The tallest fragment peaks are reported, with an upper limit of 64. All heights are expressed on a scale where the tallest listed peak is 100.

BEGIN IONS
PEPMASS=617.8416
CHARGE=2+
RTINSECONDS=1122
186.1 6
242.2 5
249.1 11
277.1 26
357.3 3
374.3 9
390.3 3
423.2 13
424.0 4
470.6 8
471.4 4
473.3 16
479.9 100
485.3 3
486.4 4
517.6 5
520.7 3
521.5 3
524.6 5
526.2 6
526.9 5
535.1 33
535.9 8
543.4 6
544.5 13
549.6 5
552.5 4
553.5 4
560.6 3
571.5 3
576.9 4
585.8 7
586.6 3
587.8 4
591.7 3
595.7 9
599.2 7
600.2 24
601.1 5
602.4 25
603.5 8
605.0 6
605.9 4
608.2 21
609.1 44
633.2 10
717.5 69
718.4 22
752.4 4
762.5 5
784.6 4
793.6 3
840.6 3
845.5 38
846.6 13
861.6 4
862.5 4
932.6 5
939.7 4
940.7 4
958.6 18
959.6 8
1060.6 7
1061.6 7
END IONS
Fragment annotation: y3 +AKR (374.3), y4 +V (473.3), y5 +E (602.4), y6 +D (717.5), y7 +K (845.5), y7^2+ (423.2), y8 +I (958.6), y8^2+ (479.9), y9^2+ +E (544.5), b2 +FE (277.1), b3 +I (390.3), b6 +KDE (762.5), b7 +V (861.6), b8 +A (932.6), b9 +K (1060.6), y3-NH3 (357.3), a2 (249.1), precursor-H2O^2+ (609.1), y5 isotope (603.5), y6 isotope (718.4), y7 isotope (846.6), y8 isotope (959.6)
Hits:
#1 FEIKDEVAKR: confident, 99%
Chemical formula: C55H91N15O17
Theoretical neutral mass: 1233.6717 Da
Precursor mass error: -2.5 ppm
Intensity explained: 64%
Bond coverage: 9 of 9
Source protein: 3-isopropylmalate dehydratase large subunit (leuC, P80858)
Observed mass: 1233.669 Da
Order not fixed by the main ion series: none

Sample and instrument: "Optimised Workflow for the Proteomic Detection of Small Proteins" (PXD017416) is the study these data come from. The biological source of the sample is Bacillus subtilis subsp. subtilis str. 168. Experimental condition: strain: 168 trp+; material: cells (intracellular proteins); extract: Arg-C digest; method: LTQ Orbitrap Elite, CID. These are CID spectra. Fragment tolerance: 0.5 m/z.